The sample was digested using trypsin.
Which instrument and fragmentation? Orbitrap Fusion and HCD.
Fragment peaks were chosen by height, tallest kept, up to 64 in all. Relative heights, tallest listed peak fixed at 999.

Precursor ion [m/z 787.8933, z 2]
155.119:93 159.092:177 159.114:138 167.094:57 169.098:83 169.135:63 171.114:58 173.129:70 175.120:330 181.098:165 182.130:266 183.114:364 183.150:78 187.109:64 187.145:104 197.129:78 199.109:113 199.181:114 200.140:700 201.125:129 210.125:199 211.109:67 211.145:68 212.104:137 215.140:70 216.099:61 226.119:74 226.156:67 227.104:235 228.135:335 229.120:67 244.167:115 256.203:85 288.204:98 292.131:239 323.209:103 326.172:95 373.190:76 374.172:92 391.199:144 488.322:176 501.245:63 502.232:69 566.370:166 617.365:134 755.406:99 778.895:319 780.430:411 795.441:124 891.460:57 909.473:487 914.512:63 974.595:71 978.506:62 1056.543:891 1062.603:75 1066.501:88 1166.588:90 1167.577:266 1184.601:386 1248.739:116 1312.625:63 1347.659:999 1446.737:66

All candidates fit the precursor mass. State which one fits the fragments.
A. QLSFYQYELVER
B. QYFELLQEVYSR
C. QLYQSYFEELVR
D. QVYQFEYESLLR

Best fit: D
Matched b and y ions by option: 2 for A, 4 for B, 2 for C and 12 for D.

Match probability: 0.99
Identified fragments: 173.129 -> internal-SL-CO | 175.120 -> y1 | 183.114 -> internal-SL-H2O | 200.140 -> a2 | 201.125 -> internal-SL | 210.125 -> b2-H2O | 211.109 -> b2-NH3 | 228.135 -> b2 | 288.204 -> y2 | 292.131 -> internal-YQ | 373.190 -> b3-H2O | 374.172 -> b3-NH3 | 391.199 -> b3 | 488.322 -> y4 | 501.245 -> b4-H2O | 502.232 -> b4-NH3 | 617.365 -> y5 | 778.895 -> precursor-H2O++ | 780.430 -> y6 | 891.460 -> y7-H2O | 909.473 -> y7 | 1056.543 -> y8 | 1166.588 -> y9-H2O | 1167.577 -> y9-NH3 | 1184.601 -> y9 | 1347.659 -> y10 | 1446.737 -> y11